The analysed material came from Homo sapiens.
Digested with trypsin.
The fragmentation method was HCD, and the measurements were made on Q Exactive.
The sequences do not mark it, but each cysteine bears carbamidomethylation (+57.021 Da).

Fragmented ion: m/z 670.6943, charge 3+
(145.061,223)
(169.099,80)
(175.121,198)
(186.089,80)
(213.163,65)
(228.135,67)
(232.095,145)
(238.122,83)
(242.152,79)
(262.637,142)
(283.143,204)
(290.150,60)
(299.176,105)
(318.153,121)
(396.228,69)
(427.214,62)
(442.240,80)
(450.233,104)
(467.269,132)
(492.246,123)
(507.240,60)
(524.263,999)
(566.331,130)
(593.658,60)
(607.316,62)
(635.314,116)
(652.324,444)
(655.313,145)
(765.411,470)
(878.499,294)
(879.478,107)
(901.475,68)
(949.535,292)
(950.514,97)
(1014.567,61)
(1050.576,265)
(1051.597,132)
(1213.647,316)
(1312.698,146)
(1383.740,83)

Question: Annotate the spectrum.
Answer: y1 +R (175.12) | y2 +D (290.15) | y3 +H (427.21) | y4 +P (524.26) | y4++ (262.64) | y5 +Q (652.32) | y6 +L (765.41) | y7 +L (878.50) | y8 +A (949.54) | y9 +T (1050.58) | y10 +Y (1213.65) | y10++ (607.32) | y11 +V (1312.70) | y12 +A (1383.74) | b2 +SG (145.06) | b3 +S (232.10) | y4-NH3 (507.24) | y5-NH3++ (318.15) | internal PA (169.10) | internal AN (186.09) | internal NL (228.14) | internal LQ (242.15) | internal PAN (283.14) | internal ANL (299.18) | internal PANL (396.23) | internal PANLA (467.27)

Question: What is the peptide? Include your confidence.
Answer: SGSPANLAVYTALLQPHDR
Match confidence: 99%

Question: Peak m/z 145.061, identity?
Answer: mz=145.061; ion=b2; description=the first 2 residues (SG), charge 1+

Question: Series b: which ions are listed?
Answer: b2 and b3.

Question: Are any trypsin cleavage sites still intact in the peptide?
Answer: Count: 0.